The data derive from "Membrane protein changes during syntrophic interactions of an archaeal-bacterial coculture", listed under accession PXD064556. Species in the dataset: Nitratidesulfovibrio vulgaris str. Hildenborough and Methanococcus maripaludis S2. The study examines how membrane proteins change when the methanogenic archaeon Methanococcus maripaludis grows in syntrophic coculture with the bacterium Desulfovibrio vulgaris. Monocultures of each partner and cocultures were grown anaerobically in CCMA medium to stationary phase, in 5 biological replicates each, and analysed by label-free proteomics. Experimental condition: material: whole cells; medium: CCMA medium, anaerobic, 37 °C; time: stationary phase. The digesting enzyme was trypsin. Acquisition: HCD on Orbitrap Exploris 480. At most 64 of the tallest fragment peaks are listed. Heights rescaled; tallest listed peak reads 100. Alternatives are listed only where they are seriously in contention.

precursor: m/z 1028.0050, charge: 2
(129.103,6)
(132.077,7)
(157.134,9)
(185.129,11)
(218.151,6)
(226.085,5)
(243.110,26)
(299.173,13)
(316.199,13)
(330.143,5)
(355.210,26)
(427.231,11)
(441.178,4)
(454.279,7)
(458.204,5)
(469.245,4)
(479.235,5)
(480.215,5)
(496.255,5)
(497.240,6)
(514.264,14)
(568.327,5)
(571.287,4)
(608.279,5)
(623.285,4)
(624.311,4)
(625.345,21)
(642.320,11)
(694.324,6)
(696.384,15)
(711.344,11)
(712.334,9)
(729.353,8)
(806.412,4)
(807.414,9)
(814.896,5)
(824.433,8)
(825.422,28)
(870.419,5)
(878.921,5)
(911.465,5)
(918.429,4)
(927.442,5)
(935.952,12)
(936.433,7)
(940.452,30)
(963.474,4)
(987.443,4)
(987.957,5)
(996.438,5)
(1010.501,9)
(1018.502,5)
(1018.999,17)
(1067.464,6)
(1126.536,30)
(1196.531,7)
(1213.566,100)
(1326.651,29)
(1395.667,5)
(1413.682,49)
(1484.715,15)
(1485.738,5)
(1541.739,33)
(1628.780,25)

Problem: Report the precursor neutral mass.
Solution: 2053.995 Da = 2 × (m/z − 1.00728).

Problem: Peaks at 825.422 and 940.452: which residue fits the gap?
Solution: The spacing of 115.030 matches aspartate (D), whose residue mass is 115.027.

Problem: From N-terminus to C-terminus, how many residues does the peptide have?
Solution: Number of residues: 20.

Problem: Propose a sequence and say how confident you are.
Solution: ALNQSGASISWDEAGNVHAK, probability 0.99

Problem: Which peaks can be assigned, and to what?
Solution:
y1-18: 129.103
a2: 157.134
b2: 185.129
y2: 218.151
internal NQ: 243.110
b3: 299.173
internal NQS: 330.143
y3: 355.210
b4: 427.231
y4: 454.279
b5-18: 496.255
b5-17: 497.240
b5: 514.264
y5: 568.327
b6: 571.287
b7-18: 624.311
y6: 625.345
b7: 642.320
y7: 696.384
b8-18: 711.344
b8-17: 712.334
b8: 729.353
y8-18: 807.414
y16^2: 814.896
b9-18: 824.433
y8: 825.422
y17^2: 878.921
b10-18: 911.465
y18^2: 935.952
y9: 940.452
parent-18^2: 1018.999
y10: 1126.536
y11-17: 1196.531
y11: 1213.566
y12: 1326.651
y13-18: 1395.667
y13: 1413.682
y14: 1484.715
y15: 1541.739
y16: 1628.780

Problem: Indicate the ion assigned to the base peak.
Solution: Peak m/z 1213.566 -> y11: the last 11 residues (SWDEAGNVHAK), charge 1+.